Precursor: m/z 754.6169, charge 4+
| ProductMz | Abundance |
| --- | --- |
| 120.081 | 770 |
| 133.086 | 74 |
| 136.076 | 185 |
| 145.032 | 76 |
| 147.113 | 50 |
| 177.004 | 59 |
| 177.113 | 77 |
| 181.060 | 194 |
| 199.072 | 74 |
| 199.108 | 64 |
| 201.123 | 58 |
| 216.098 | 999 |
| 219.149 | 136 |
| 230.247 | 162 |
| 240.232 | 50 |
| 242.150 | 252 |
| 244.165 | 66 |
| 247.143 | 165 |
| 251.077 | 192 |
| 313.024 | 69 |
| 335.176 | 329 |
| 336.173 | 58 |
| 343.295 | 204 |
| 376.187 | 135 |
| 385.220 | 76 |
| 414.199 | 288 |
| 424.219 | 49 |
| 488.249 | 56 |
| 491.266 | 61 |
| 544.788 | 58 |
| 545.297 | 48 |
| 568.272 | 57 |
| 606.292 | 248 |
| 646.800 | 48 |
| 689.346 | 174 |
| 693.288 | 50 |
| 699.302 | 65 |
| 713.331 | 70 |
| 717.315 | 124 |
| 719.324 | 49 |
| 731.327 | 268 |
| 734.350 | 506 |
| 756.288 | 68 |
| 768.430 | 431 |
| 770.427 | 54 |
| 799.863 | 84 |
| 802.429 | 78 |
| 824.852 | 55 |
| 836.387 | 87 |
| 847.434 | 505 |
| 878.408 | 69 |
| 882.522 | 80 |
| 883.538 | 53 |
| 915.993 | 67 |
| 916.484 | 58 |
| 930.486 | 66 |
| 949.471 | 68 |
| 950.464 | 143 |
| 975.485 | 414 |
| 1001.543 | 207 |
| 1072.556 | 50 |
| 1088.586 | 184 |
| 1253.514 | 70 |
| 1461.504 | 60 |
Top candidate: SQPTPGYFTDDQTLDFLLQIQDGVGMK selected as M+1, probable
Molecular formula: C134H204N32O45S
Calculated monoisotopic mass: 3013.4379 Da
Share of listed intensity explained: 60%
Protein: Protein FAM234B (FAM234B, A2RU67)
Protein positions: 429-455
Taxon: Homo sapiens
Order taken from the database: S1-Q2, P3-T4, P5-G6, T9-L17, G23-V24, G25-M26
Interpreted peaks: immonium F at 120.08 | immonium Y at 136.08 | y1 at 147.11 | b2-NH3 at 199.07 | int(PT) at 199.11 | b2 at 216.10 | int(LQ) at 242.15 | y3 at 335.18 | int(LDF) at 376.19 | b4 at 414.20 | y8 2+ at 424.22 | y9 2+ at 488.25 | y5 at 491.27 | y10 2+ at 544.79 | b6 at 568.27 | y6 at 606.29 | b7-H2O at 713.33 | y7-NH3 at 717.32 | b7 at 731.33 | y7 at 734.35 | y8 at 847.43 | b8 at 878.41 | y9 at 975.49 | y10 at 1088.59

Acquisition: Biological source: Homo sapiens. Digested with trypsin. Note that fragmentation was by HCD.